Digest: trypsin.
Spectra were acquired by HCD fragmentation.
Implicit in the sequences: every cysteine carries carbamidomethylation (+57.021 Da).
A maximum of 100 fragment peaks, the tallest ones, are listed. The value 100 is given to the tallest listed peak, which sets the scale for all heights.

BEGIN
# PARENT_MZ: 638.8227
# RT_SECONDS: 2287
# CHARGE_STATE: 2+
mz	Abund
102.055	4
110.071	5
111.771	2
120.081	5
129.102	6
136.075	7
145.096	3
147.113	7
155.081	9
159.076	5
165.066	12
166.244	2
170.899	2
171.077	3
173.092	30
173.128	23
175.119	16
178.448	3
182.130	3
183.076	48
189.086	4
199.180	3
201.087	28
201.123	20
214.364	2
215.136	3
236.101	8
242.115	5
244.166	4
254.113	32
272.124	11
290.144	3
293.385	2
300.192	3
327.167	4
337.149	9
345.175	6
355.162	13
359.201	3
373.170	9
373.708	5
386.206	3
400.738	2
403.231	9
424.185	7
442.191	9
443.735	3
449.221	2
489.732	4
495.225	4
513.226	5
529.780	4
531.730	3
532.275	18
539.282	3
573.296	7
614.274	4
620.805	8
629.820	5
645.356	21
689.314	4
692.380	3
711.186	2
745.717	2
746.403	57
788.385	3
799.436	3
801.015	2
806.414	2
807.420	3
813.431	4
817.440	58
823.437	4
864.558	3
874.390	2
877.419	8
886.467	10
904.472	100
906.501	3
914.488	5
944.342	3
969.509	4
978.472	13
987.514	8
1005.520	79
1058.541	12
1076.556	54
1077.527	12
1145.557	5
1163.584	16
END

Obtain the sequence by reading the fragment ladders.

The precursor has m/z 638.8227 and charge 2+, which gives a neutral mass of 1275.631 Da.

Reading the y ions from the C-terminus, with water plus a proton (19.018) as the start:
y1 175.119: +156.101 = R
y2 290.144: +115.025 = D
y3 403.231: +113.087 = L/I
y4 532.275: +129.044 = E
y5 645.356: +113.081 = L/I
y6 746.403: +101.047 = T
y7 817.440: +71.037 = A
y8 904.472: +87.032 = S
y9 1005.520: +101.048 = T
y10 1076.556: +71.036 = A
y11 1163.584: +87.028 = S
Going from the last y ion to the whole peptide (MH+): 113.05 = A with the terminal +42.01

Starting from a proton (1.007), the b series reads from the N-terminus:
b2 201.087: +200.080 = perhaps A + E (order unknown)
b3 272.124: +71.037 = A
b4 373.170: +101.046 = T

The matched peptide reads (ac)-ASATSATLELDR and has a calculated mass of 1275.631 Da. The ladders do not distinguish L from I.

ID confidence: 99%
Peak annotations: imm E (102.06) | int. SA (159.08) | int. TS-18 (171.08) | a2 (173.09) | y1 (175.12) | b2-18 (183.08) | int. TS (189.09) | b2 (201.09) | b3-18 (254.11) | b3 (272.12) | y2 (290.14) | a4 (345.18) | b4-18 (355.16) | b4 (373.17) | y6^2 (373.71) | y3-17 (386.21) | y3 (403.23) | b5-18 (442.19) | y8-18^2 (443.74) | b6-18 (513.23) | y10-18^2 (529.78) | y4 (532.28) | y11-18^2 (573.30) | b7-18 (614.27) | precursor-18^2 (629.82) | y5 (645.36) | y6 (746.40) | y7-18 (799.44) | y7 (817.44) | y8-18 (886.47) | y8 (904.47) | y9 (1005.52) | y10-18 (1058.54) | y10 (1076.56) | y11 (1163.58)